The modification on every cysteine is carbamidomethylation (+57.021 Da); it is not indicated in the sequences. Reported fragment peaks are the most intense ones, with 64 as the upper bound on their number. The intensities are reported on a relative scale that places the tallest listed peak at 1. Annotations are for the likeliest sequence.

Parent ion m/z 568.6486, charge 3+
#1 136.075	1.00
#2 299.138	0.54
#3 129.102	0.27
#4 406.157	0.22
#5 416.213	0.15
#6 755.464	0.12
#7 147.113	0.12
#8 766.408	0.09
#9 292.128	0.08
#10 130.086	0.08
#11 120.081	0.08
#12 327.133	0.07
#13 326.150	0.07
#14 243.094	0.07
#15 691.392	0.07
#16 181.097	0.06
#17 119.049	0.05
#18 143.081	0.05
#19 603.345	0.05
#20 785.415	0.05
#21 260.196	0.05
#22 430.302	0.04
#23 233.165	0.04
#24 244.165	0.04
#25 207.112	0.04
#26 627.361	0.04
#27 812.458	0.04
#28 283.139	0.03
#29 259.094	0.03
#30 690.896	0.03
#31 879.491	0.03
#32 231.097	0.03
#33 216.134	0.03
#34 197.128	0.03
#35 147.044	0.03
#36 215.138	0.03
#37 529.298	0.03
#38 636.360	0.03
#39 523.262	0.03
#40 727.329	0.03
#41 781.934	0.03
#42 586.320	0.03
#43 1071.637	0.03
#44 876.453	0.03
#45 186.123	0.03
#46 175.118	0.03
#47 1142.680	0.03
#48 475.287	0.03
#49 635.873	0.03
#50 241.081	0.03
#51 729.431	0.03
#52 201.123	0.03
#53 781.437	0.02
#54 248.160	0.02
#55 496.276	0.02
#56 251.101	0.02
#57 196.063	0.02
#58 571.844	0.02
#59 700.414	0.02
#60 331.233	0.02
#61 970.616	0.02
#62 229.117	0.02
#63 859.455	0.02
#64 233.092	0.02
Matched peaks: {"129.102": "y1-H2O", "130.086": "y1-NH3", "136.075": "immonium Y", "143.081": "b2", "147.113": "y1", "260.196": "y2", "331.233": "y3", "430.302": "y4", "496.276": "int PLDVA", "571.844": "y11²⁺", "627.361": "y12-NH3²⁺", "635.873": "y12²⁺", "690.896": "y13-H2O²⁺", "691.392": "y13-NH3²⁺", "755.464": "y7", "781.437": "y14²⁺", "781.934": "y14²⁺ iso1", "1071.637": "y10", "1142.680": "y11"}
Interpretation: AAYQQATSKPLDVALK
Confidence: near certain, 99%
Mods: none
Chemical formula: C76H126N20O24
Theoretical neutral mass: 1702.9254 Da
Precursor error: -0.8 ppm
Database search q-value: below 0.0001
Protein match: Annexin A1a isoform X1 (anxa1a, A0A8M3AS99)
Organism: Danio rerio
Neutral mass: 1702.924 Da
Residues the ladder does not order: Y3-Q4, T7-K9, P10-D12
Likely co-fragmented peptide: EELYQNLTK (2+, m/z 569.29): y2 248.160, b2 259.094, y4 475.287, y5 603.345, y6 766.408, y7 879.491

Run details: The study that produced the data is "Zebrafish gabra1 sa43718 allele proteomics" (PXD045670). In terms of species, the sample is from Danio rerio. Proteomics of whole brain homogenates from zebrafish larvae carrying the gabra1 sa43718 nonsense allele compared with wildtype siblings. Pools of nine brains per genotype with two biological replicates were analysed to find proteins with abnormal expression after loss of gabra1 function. Sample conditions: material: whole brain homogenate. Cleaved with trypsin. Acquisition instrument: Q Exactive.